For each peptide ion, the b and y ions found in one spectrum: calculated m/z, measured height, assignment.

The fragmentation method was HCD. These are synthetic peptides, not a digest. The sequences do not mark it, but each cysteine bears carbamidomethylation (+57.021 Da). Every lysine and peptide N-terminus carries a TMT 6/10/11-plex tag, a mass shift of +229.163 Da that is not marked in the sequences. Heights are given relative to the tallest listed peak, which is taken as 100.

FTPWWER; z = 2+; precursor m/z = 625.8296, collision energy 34
175.1190 100 y1
304.1616 6 y2
377.2386 35 b1
387.1901 1 y5^2+
478.2863 47 b2
490.2408 4 y3
575.3391 1 b3
676.3202 2 y4
761.4184 30 b4
773.3729 17 y5
874.4206 10 y6
947.4977 11 b5
1076.5403 11 b6

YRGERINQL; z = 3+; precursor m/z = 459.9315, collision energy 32
132.1019 43 y1
275.1710 43 b2^2+
368.2030 43 b4^2+
446.2535 43 b5^2+
502.7956 29 b6^2+
559.8170 100 b7^2+
829.4526 14 y7

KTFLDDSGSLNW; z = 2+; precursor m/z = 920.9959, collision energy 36
205.0972 11 y1
319.1401 11 y2
587.4281 21 b1
589.8447 87 b6^2+
633.3607 28 b7^2+
661.8715 65 b8^2+
688.4758 10 b2
705.3875 100 b9^2+
761.9295 20 b10^2+
818.9510 26 b11^2+
835.5442 16 b3
948.6282 10 b4
1063.6552 27 b5
1178.6821 32 b6
1265.7142 12 b7
1322.7356 14 b8
1409.7677 24 b9

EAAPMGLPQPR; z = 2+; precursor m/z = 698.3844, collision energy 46
175.1190 26 y1
272.1717 30 y2
359.2128 100 b1
430.2499 72 b2
497.2831 27 y4
501.2870 90 b3
598.3398 9 b4
610.3671 3 y5
667.3886 7 y6
729.3802 18 b5
786.4017 44 b6
798.4291 3 y7
895.4818 12 y8
899.4858 8 b7
966.5189 4 y9
1037.5560 10 y10

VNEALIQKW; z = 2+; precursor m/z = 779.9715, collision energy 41
329.2386 33 b1
443.2816 22 b2
562.3550 33 y2
572.3242 59 b3
643.3613 91 b4
677.9266 6 b8^2+
690.4136 35 y3
756.4453 100 b5
803.4977 27 y4
869.5294 42 b6
916.5817 15 y5
987.6189 12 y6
997.5880 22 b7
1116.6615 4 y7
1230.7043 10 y8

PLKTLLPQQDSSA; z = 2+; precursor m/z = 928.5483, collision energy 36
177.0870 5 y2
264.1190 1 y3
440.3070 9 b2
507.2045 7 y5
562.8940 100 b6^2+
611.4204 4 b7^2+
635.2631 2 y6
675.4497 23 b8^2+
732.3159 20 y7
739.4789 10 b9^2+
796.9924 33 b10^2+
840.5084 13 b11^2+
845.4000 3 y8
884.0245 2 b12^2+
898.6126 25 b4
1011.6967 46 b5
1124.7808 51 b6
1349.8921 4 b8

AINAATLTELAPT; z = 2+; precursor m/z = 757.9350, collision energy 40
120.0655 2 y1
217.1183 100 y2
288.1554 4 y3
301.2073 16 b1
414.2914 16 b2
528.3343 24 b3
599.3714 44 b4
670.4086 65 b5
771.4562 48 b6
884.5403 12 b7
985.5880 8 b8
1114.6306 11 b9
1227.7146 2 b10
1298.7517 2 b11

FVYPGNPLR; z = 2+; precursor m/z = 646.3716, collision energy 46
175.1190 67 y1
288.2030 2 y2
377.2386 100 b1
385.2558 25 y3
476.3070 98 b2
499.2987 4 y4
556.3202 5 y5
639.3704 81 b3
653.3729 31 y6
736.4232 4 b4
793.4446 19 b5
816.4363 12 y7
907.4875 14 b6
915.5047 8 y8

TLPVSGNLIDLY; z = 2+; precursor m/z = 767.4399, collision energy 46
182.0812 6 y1
295.1652 2 y2
331.2179 40 b1
444.3019 100 b2
541.3547 10 b3
640.4232 47 b4
727.4551 15 b5
784.4766 31 b6
898.5195 52 b7
1011.6036 3 b8

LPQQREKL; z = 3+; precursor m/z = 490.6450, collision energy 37
132.1019 4 y1
343.2543 100 b1
387.7554 4 y4^2+
426.7663 10 b5^2+
440.3070 4 b2
451.7847 4 y5^2+
489.3598 22 y2
515.8140 2 y6^2+
564.3403 70 y7^2+
568.3656 18 b3
618.4024 18 y3
696.4242 3 b4
1127.6735 2 y7

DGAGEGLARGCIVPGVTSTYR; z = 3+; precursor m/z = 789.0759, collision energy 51
175.1190 100 y1
338.1823 24 y2
345.1971 55 b1
392.2034 2 y7^2+
402.2186 30 b2
439.2299 9 y3
473.2557 36 b3
526.2620 9 y4
528.7854 7 b9^2+
530.2772 42 b4
557.2961 6 b10^2+
627.3097 6 y5
637.3115 27 b11^2+
659.3198 37 b5
693.8535 8 b12^2+
716.3412 80 b6
726.3781 2 y6
743.3877 3 b13^2+
783.3995 8 y7
820.4248 4 b15^2+
829.4253 23 b7
880.4523 18 y8
900.4624 11 b8
918.4753 2 y17^2+
979.5208 4 y9
1014.5227 12 b19^2+
1113.5850 8 b10
1309.6569 2 y12